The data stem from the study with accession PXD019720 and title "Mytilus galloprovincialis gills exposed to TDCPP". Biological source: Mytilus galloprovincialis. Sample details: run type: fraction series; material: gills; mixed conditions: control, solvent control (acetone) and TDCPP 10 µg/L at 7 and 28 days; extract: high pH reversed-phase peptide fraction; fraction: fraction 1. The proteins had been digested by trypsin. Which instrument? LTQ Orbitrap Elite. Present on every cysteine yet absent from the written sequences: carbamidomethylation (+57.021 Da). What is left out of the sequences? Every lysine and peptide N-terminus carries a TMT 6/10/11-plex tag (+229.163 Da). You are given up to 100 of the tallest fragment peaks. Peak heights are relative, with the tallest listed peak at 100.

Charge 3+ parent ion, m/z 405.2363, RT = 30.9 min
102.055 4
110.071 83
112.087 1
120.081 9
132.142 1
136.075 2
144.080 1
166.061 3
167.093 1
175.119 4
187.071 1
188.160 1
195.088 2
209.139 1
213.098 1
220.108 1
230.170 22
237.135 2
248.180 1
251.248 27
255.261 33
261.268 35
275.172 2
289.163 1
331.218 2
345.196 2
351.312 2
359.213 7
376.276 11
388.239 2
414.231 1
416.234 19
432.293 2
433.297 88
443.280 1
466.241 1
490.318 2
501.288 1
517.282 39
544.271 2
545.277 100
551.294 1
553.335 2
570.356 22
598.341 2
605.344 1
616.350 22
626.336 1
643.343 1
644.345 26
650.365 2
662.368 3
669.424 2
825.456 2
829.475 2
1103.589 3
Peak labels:
mz,ion
102.055,imm(E)
110.071,imm(H)
167.093,int HG-CO
187.071,int GE
195.088,int HG
209.139,int VH-CO
230.170,tag ion
237.135,int VH
331.218,a1+
359.213,b1+
376.276,y1+
388.239,a2+
416.234,b2+
433.297,y2+
517.282,a3+
545.277,b3+
553.335,y3-NH3+
570.356,y3+
616.350,a4+
626.336,b4-H2O+
644.345,b4+
669.424,y4+
Candidate: EGEVHGK, 99%
Modified residues: only the fixed ones
Chemical formula: C47[13C]8H90N12[15N]2O16
Calculated monoisotopic mass: 1212.6868 Da
Intensity explained: 75%
Bonds covered: 6 of 6
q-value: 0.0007
Protein's organism: Mytilus galloprovincialis
Measured neutral mass: 1212.687 Da